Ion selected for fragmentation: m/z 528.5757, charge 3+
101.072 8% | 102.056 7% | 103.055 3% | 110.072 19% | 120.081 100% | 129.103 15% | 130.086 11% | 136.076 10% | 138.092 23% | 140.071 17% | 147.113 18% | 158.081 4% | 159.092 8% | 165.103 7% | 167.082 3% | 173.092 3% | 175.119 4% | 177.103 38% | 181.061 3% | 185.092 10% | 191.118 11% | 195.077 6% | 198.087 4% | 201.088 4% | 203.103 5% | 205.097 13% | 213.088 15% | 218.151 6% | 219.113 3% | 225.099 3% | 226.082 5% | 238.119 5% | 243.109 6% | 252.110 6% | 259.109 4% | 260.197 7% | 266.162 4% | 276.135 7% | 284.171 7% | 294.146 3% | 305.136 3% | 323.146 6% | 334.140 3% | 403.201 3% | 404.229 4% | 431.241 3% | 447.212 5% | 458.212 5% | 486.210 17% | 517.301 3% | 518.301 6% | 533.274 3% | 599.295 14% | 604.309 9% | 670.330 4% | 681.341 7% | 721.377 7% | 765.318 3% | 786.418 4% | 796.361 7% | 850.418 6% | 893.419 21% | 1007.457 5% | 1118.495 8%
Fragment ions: 147.113 (y1 +K) | 284.171 (y2 +H) | 431.241 (y3 +F) | 681.341 (y5 +SY) | 796.361 (y6 +D) | 893.419 (y7 +P) | 447.212 (y7++) | 1007.457 (y8 +N) | 129.103 (y1-H2O) | 130.086 (y1-NH3) | 266.162 (y2-H2O) | 1118.495 (y9-NH3) | 213.088 (b2-H2O) | 102.056 (a1) | 203.103 (a2) | 173.092 (TA internal) | 191.118 (AF-CO internal) | 219.113 (AF internal) | 243.109 (QN internal) | 276.135 (FQ internal) | 101.072 (imm(Q)) | 110.072 (imm(H)) | 120.081 (imm(F)) | 136.076 (imm(Y))
What it could be:
1. ETAFQNPDSYFHK [99%]
PTMs: none | Explained intensity: 52% | Cleavages seen: 7 of 12 | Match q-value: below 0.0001 | Taxon: Bacillus subtilis

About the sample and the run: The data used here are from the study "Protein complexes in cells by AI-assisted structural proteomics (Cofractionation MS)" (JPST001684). Sample organism: Bacillus subtilis subsp. subtilis str. 168. Sample conditions: strain: 168. The protease used was trypsin. Acquisition instrument: Q Exactive.